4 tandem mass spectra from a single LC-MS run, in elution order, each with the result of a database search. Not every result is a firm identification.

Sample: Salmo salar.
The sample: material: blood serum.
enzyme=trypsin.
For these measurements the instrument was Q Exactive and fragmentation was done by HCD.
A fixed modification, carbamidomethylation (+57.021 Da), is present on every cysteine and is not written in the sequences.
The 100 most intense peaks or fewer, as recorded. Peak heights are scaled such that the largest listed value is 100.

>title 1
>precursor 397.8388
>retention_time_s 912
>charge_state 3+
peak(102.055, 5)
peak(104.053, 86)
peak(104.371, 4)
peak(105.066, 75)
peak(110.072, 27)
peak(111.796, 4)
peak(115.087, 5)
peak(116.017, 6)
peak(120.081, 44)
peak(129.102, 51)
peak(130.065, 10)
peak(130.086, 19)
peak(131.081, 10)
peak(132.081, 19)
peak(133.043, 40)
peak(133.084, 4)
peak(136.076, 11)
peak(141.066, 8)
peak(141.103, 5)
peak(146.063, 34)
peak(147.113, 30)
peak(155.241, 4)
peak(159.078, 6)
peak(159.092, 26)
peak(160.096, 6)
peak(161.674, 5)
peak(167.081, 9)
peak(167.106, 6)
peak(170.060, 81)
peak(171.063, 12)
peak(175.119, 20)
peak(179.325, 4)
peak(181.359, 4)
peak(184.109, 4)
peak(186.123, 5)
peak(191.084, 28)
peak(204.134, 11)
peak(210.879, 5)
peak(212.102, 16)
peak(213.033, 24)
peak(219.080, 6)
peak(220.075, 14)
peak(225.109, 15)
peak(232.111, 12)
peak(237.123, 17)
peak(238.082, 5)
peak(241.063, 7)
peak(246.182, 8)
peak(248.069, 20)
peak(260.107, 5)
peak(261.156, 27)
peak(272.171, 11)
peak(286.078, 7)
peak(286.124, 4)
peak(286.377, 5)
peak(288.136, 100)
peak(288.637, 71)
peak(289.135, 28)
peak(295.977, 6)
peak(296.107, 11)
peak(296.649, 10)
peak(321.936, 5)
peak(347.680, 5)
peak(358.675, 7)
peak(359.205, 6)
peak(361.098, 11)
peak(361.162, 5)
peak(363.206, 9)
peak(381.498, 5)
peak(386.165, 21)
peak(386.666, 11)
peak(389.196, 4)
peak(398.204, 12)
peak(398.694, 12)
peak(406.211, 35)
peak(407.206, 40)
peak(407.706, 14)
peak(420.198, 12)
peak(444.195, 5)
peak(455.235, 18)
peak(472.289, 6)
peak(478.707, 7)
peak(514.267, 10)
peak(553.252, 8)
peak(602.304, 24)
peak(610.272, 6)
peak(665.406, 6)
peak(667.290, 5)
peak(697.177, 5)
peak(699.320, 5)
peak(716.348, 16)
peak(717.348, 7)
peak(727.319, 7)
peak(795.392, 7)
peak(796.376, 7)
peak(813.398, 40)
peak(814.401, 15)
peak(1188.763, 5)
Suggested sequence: MSCPNFGHGGK (confidence 99%)
Share of listed intensity explained: 38%; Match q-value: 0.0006; Precursor neutral mass: 1190.495 Da; Residues whose order the peaks leave open: M1-S2, G7-H8
Labelled peaks: 104.053 -> M immonium | 110.072 -> H immonium | 120.081 -> F immonium | 129.102 -> y1-H2O | 130.086 -> y1-NH3 | 131.081 -> y3++ | 133.043 -> C(cam) immonium | 147.113 -> y1 | 186.123 -> y2-H2O | 191.084 -> a2 | 204.134 -> y2 | 219.080 -> b2 | 261.156 -> y3 | 358.675 -> y7++ | 361.098 -> b3-H2O | 407.206 -> y8++ | 407.706 -> y8++ isotope | 455.235 -> y5 | 478.707 -> y9-NH3++ | 553.252 -> int. PNFGH | 602.304 -> y6 | 610.272 -> int. PNFGHG | 699.320 -> y7-NH3 | 716.348 -> y7 | 717.348 -> y7 isotope | 796.376 -> y8-NH3 | 813.398 -> y8 | 814.401 -> y8 isotope

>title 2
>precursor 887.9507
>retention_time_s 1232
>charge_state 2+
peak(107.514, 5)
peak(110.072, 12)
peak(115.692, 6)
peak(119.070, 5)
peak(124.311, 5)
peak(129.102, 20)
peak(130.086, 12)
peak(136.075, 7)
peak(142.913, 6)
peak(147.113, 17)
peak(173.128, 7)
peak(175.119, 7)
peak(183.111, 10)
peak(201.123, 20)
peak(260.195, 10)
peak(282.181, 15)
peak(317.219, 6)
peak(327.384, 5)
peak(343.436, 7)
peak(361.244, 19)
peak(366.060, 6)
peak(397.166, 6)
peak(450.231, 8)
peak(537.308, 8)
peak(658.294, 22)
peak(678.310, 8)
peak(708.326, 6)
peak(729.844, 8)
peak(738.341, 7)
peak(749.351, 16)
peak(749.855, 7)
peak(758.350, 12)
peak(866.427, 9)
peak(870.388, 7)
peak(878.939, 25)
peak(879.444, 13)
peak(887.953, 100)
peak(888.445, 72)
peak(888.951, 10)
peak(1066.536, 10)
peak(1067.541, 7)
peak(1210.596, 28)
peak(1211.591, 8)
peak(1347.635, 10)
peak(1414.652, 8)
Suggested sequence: VTVQHGSPATEGEVTLK with a sodium ion in place of a proton (+21.982 Da); the site is not settled (confidence 90%)
Precursor neutral mass: 1773.887 Da
Labelled peaks: 110.072 -> H immonium | 129.102 -> y1-H2O | 130.086 -> y1-NH3 | 147.113 -> y1 | 173.128 -> a2 | 183.111 -> b2-H2O | 201.123 -> b2 | 260.195 -> y2 | 282.181 -> b3-H2O | 361.244 -> y3 | 658.294 -> b13++ | 729.844 -> y14-NH3++ | 738.341 -> y14++ | 749.351 -> b15-H2O++ | 749.855 -> b15-H2O++ isotope | 758.350 -> b15++ | 878.939 -> prec-H2O++ | 879.444 -> prec-H2O++ isotope | 887.953 -> prec++ | 1066.536 -> y10 | 1067.541 -> y10 isotope | 1210.596 -> y12 | 1211.591 -> y12 isotope | 1347.635 -> y13 | 1414.652 -> b14

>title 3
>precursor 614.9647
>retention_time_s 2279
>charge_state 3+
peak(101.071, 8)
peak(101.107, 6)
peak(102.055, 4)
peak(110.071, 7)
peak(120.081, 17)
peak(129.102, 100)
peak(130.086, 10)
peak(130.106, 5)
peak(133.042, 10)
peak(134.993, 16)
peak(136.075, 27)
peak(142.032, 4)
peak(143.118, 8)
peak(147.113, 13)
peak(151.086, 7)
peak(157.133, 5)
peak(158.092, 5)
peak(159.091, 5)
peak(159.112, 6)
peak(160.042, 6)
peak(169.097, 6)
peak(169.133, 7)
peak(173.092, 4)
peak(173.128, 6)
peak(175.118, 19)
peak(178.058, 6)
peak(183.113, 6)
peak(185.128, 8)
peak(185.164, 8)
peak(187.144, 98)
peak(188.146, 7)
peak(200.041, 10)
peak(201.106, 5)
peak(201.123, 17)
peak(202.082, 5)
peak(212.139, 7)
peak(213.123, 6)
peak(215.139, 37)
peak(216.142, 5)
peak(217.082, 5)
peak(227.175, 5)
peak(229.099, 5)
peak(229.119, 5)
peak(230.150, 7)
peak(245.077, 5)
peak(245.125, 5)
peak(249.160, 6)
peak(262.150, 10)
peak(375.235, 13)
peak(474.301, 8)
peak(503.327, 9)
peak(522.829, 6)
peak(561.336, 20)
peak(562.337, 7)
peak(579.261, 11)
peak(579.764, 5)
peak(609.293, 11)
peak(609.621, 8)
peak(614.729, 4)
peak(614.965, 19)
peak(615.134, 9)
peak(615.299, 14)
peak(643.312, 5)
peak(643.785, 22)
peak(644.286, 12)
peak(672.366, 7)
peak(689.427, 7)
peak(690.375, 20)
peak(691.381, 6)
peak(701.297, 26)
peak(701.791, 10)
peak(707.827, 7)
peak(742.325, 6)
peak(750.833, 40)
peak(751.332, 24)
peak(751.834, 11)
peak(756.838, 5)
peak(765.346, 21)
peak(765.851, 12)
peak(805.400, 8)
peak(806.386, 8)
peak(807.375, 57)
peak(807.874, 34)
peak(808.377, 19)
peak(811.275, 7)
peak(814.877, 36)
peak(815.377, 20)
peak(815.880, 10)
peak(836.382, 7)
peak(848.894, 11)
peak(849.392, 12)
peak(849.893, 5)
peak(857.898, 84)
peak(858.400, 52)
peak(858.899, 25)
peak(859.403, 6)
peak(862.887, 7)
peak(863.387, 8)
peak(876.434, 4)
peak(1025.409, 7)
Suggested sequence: KTLVDEVCADESVLSR, carrying a sodium ion in place of a proton (+21.982 Da) at an undetermined site (confidence 90%)
Precursor neutral mass: 1841.872 Da
Labelled peaks: 101.107 -> a1 | 102.055 -> E immonium | 133.042 -> C(cam) immonium | 158.092 -> y1-NH3 | 175.118 -> y1 | 212.139 -> b2-H2O | 213.123 -> b2-NH3 | 230.150 -> b2 | 245.125 -> y2-NH3 | 262.150 -> y2 | 375.235 -> y3 | 474.301 -> y4 | 561.336 -> y5 | 562.337 -> y5 isotope | 579.261 -> y10++ | 579.764 -> y10++ isotope | 609.293 -> prec-NH3+++ | 614.965 -> prec+++ | 615.299 -> prec+++ isotope | 643.785 -> y11++ | 644.286 -> y11++ isotope | 672.366 -> y6-H2O | 690.375 -> y6 | 691.381 -> y6 isotope | 701.297 -> y12++ | 742.325 -> y13-NH3++ | 750.833 -> y13++ | 751.332 -> y13++ isotope | 751.834 -> y13++ 2nd isotope | 807.375 -> y14++ | 807.874 -> y14++ isotope | 808.377 -> y14++ 2nd isotope | 848.894 -> y15-H2O++ | 849.392 -> y15-H2O++ isotope | 849.893 -> y15-H2O++ 2nd isotope | 857.898 -> y15++ | 858.400 -> y15++ isotope | 858.899 -> y15++ 2nd isotope | 859.403 -> y15++ 3rd isotope

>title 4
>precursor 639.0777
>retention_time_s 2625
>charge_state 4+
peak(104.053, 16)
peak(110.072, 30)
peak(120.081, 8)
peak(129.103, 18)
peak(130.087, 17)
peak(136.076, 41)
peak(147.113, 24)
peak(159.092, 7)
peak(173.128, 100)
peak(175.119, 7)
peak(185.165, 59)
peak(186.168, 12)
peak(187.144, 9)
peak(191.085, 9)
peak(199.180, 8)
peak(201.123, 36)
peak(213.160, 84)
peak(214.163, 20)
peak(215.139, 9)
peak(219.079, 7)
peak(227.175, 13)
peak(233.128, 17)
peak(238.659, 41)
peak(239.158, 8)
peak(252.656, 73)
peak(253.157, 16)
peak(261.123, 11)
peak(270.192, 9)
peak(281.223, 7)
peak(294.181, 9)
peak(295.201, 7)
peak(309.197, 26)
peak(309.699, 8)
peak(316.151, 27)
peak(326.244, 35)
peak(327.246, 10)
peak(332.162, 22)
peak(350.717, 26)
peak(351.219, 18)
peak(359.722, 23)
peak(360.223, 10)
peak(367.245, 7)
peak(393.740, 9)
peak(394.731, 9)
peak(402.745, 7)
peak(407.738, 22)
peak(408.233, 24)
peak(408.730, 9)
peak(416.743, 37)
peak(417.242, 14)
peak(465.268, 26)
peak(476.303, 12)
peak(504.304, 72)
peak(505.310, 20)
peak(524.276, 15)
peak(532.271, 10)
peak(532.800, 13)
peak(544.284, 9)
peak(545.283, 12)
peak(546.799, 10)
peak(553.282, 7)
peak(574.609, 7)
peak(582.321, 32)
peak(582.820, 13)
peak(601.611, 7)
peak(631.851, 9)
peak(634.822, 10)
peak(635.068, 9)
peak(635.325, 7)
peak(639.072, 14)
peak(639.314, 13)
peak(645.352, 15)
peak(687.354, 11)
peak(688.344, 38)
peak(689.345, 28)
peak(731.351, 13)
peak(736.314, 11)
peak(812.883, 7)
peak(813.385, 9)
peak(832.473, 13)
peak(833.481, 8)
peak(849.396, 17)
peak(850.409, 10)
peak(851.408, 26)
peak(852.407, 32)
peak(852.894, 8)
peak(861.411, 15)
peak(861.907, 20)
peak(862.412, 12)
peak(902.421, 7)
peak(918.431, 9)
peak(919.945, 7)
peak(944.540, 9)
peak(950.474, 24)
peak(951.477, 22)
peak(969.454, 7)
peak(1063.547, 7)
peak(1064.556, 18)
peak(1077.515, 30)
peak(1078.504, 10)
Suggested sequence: unidentified
Precursor neutral mass: 2552.282 Da